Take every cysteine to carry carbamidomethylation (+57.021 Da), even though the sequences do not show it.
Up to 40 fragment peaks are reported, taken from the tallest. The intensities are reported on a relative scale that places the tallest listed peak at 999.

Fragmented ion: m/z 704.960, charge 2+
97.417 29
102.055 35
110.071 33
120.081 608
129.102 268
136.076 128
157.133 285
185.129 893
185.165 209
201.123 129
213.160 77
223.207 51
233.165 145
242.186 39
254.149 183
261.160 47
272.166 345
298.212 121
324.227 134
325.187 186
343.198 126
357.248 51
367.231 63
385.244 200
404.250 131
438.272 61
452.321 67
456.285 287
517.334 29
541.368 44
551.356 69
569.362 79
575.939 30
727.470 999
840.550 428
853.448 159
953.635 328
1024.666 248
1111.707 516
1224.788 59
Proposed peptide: LALSALLPLLKEK [firm, 99%]
PTMs: none | Bonds covered: 8 of 12 | Measured neutral mass: 1407.905 Da
Fragment ions:
97.417 29 unknown
102.055 35 imm(E)
110.071 33 unknown
120.081 608 unknown
129.102 268 y1-H2O
136.076 128 unknown
157.133 285 a2
185.129 893 b2
185.165 209 unknown
201.123 129 int(LS)
213.160 77 unknown
223.207 51 unknown
233.165 145 unknown
242.186 39 int(LK)
254.149 183 unknown
261.160 47 unknown
272.166 345 unknown
298.212 121 b3
324.227 134 int(LLP)
325.187 186 unknown
343.198 126 int(ALSA)
357.248 51 a4
367.231 63 b4-H2O
385.244 200 b4
404.250 131 y3
438.272 61 b5-H2O
452.321 67 int(PLLK)
456.285 287 b5
517.334 29 y4
541.368 44 a6
551.356 69 b6-H2O
569.362 79 b6
575.939 30 unknown
727.470 999 y6
840.550 428 y7
853.448 159 unknown
953.635 328 y8
1024.666 248 y9
1111.707 516 y10
1224.788 59 y11

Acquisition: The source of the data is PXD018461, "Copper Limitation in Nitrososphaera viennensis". The origin of the sample is Nitrososphaera viennensis EN76. Sample conditions: strain: EN76; material: cells; treatment: copper limitation (TETA chelator); time: 13 days; extract: TRIzol protein extract. Protease: trypsin. Which instrument? Q Exactive Plus. Multiply charged fragments may be listed at their singly charged m/z, since the data were charge-deconvoluted.